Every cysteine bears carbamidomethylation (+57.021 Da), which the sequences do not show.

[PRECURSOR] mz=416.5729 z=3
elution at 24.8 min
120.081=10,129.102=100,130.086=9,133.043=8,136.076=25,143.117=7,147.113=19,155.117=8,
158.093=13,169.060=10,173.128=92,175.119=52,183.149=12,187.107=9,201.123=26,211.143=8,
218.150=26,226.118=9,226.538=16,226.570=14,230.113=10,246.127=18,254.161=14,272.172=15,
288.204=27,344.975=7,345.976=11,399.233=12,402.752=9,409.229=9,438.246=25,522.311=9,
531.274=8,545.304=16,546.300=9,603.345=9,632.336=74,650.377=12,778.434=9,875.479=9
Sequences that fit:
- MKLPQQIHPR: secure
PTMs: none; Molecular formula: C55H94N18O13S; Precursor mass error: +0.0 ppm; Share of listed intensity explained: 21%; Bonds covered: 7 of 9; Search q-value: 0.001; Source protein: Ribonuclease R (rnr, A0AAE5XC99); Residues: 490-499; Species: Fervidobacterium changbaicum; Observed mass: 1246.697 Da
Fragment matches:
120.081=10 n/a,129.102=100 n/a,130.086=9 n/a,133.043=8 n/a,136.076=25 n/a,143.117=7 n/a,147.113=19 n/a,155.117=8 n/a,
158.093=13 y1-NH3,169.060=10 n/a,173.128=92 n/a,175.119=52 y1,183.149=12 n/a,187.107=9 n/a,201.123=26 n/a,211.143=8 n/a,
218.150=26 n/a,226.118=9 n/a,226.538=16 n/a,226.570=14 n/a,230.113=10 n/a,246.127=18 n/a,254.161=14 y2-H2O,272.172=15 y2,
288.204=27 n/a,344.975=7 n/a,345.976=11 n/a,399.233=12 n/a,402.752=9 n/a,409.229=9 y3,438.246=25 y7++,522.311=9 y4,
531.274=8 n/a,545.304=16 n/a,546.300=9 n/a,603.345=9 n/a,632.336=74 n/a,650.377=12 y5,778.434=9 y6,875.479=9 y7

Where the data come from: The sample was obtained from Fervidobacterium changbaicum. Conditions of this sample: strain: CBS-1; genome: CP026721. Digestion protease: trypsin. Spectra from Orbitrap Exploris 480.